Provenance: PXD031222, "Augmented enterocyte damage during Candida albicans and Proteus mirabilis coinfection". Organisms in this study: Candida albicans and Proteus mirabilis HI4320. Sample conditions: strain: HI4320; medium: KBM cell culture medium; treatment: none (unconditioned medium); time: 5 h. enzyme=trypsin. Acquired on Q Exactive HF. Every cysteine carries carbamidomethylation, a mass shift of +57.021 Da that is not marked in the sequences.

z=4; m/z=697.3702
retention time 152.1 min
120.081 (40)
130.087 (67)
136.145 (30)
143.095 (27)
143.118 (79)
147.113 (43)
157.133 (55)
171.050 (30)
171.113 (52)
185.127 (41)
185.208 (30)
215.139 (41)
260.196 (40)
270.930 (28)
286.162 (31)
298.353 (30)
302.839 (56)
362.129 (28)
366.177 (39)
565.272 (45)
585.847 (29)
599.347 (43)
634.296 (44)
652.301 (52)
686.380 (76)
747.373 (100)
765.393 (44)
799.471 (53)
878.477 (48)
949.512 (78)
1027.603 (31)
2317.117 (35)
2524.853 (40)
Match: DIHQASILAILGDSVTTDHISPAGNIK
Assignment confidence: very likely
Mods: none
Molecular formula: C121H200N34O41
Calculated mass: 2785.4610 Da
Precursor error: -3.3 ppm
Share of listed intensity explained: 66%
Bond coverage: 11 of 26
From protein: Aconitate hydratase (acnA, B4EW11)
Residues: 658-684
Taxon: Proteus mirabilis
Residues the ladder does not order: D1-H3, Q4-A5, I10-H19, P22-N25
Ions assigned: b7-H2O 747.373, internal LG-CO 143.118, b9 949.512, y7 686.380, y1-NH3 130.087, internal LA-CO 157.133, y8 799.471, internal LG 171.113, b6 652.301, b8 878.477, b5 565.272, b7 765.393, b6-H2O 634.296, y6 599.347, y1 147.113, internal LA 185.127, y2 260.196, b3 366.177